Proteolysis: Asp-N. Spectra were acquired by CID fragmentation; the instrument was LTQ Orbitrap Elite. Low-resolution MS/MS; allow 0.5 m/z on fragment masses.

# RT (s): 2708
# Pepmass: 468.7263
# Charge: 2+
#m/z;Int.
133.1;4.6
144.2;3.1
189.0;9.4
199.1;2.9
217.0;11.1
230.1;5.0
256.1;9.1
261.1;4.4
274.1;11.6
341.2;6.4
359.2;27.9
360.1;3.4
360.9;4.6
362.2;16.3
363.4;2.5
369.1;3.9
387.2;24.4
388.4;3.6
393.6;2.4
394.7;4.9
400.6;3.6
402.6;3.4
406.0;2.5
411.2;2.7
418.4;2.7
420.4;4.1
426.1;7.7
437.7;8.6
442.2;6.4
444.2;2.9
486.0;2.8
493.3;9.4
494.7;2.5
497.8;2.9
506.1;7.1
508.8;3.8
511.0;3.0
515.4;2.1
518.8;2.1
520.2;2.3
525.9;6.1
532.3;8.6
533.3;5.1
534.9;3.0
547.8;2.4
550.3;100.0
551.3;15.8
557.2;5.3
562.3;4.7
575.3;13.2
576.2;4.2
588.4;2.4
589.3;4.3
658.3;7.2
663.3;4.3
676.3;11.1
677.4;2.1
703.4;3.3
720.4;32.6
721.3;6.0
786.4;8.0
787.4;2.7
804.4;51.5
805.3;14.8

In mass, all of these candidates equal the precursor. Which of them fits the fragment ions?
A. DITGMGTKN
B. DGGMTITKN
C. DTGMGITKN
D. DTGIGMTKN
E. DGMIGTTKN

D fits best. b and y ions matched: 10 for A, 11 for B, 14 for C, 17 for D and 9 for E.

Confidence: confident, 99%
Peak identities: 133.1 y1, 189.0 a2, 199.1 b2-H2O, 217.0 b2, 256.1 b3-H2O, 261.1 y2, 274.1 b3, 359.2 a4, 362.2 y3, 363.4 y3 13C, 369.1 b4-H2O, 387.2 b4, 388.4 b4 13C, 426.1 b5-H2O, 444.2 b5, 493.3 y4, 532.3 y5-H2O, 550.3 y5, 551.3 y5 13C, 557.2 b6-H2O, 575.3 b6, 576.2 b6 13C, 658.3 b7-H2O, 663.3 y6, 676.3 b7, 677.4 b7 13C, 703.4 y7-NH3, 720.4 y7, 721.3 y7 13C, 786.4 b8-H2O, 804.4 b8, 805.3 b8 13C